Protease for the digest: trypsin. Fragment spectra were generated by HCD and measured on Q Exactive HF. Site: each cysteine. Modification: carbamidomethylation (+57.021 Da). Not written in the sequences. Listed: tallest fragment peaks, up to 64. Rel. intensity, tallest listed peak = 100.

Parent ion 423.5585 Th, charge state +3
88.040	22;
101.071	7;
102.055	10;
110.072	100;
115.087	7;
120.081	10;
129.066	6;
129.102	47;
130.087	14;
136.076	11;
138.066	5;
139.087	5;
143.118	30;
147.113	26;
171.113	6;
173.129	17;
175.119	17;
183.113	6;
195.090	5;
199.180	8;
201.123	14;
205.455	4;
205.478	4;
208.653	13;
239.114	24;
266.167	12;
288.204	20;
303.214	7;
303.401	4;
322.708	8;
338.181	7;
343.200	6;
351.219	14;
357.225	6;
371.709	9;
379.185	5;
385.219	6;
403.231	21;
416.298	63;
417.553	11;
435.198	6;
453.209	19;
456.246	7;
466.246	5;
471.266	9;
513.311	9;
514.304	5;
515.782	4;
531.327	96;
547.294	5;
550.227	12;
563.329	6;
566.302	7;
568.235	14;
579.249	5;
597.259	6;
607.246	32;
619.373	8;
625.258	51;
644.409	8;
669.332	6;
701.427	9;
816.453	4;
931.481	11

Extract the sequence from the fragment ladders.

A precursor at m/z 423.5585 with charge 3+ means a neutral mass of 1267.654 Da.

Here is the y series, read from the C-terminus and starting from water plus a proton (19.018):
y1 147.113: +128.095 = K
y2 303.214: +156.101 = R
y3 416.298: +113.084 = L/I
y4 531.327: +115.029 = D
y5 644.409: +113.082 = L/I
y6 701.427: +57.018 = G
y7 816.453: +115.026 = D
y8 931.481: +115.028 = D
Last y ion to whole peptide (MH+): 337.18 = a gap of unknown composition

Reading from the N-terminal end, the b series starts at a proton (1.007):
b2 239.114: +238.107 = a gap that fits H + T (order open)
b3 338.181: +99.067 = V
b4 453.209: +115.028 = D
b5 568.235: +115.026 = D
b6 625.258: +57.023 = G

Result: [238.107]VDDGLDLRK, incomplete where a mass is shown. Any L could be I.

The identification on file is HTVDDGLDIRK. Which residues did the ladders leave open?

Gap 238.107 -> HT (238.107)
Calculated mass 1267.652 Da; observed 1267.654 Da.

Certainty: firm
Annotation: 147.113 -> y1 | 303.214 -> y2 | 416.298 -> y3 | 208.653 -> y3++ | 531.327 -> y4 | 266.167 -> y4++ | 644.409 -> y5 | 322.708 -> y5++ | 701.427 -> y6 | 351.219 -> y6++ | 816.453 -> y7 | 931.481 -> y8 | 466.246 -> y8++ | 515.782 -> y9++ | 566.302 -> y10++ | 239.114 -> b2 | 338.181 -> b3 | 453.209 -> b4 | 568.235 -> b5 | 625.258 -> b6 | 129.102 -> y1-H2O | 130.087 -> y1-NH3 | 513.311 -> y4-H2O | 514.304 -> y4-NH3 | 435.198 -> b4-H2O | 550.227 -> b5-H2O | 607.246 -> b6-H2O | 597.259 -> a6 | 417.553 -> parent-H2O+++ | 143.118 -> GL-CO internal | 171.113 -> GL internal | 173.129 -> TV-CO internal | 183.113 -> TV-H2O internal | 201.123 -> TV internal | 385.219 -> DIR internal | 88.040 -> imm. D | 110.072 -> imm. H